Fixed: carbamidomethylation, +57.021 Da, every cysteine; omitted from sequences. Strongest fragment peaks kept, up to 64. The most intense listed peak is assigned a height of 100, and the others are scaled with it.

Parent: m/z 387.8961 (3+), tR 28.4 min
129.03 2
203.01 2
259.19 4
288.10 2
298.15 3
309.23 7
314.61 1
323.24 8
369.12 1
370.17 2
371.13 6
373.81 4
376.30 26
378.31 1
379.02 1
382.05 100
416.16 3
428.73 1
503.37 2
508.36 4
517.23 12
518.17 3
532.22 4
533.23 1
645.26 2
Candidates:
1) KAFQGLTQLR: 75%
2) another sequence or form: 25%
Identified fragments: precursor-18(3+) (382.05) | y4 (517.23) | b6(2+) (323.24) | b7(2+) (373.81) | b5 (532.22) | y9-18(2+) (508.36) | y4(2+) (259.19) | y3 (416.16) | y4 isotope (518.17) | b6 (645.26) | b5 isotope (533.23)

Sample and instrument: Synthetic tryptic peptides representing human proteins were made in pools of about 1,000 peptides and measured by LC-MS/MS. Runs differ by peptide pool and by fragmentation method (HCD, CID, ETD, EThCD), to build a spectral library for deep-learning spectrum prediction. Sample conditions: run type: standard; material: synthetic tryptic peptide pool. Fragment spectra were generated by CID and measured on Orbitrap Fusion ETD. Fragment tolerance: 0.5 m/z. Material: synthetic peptides.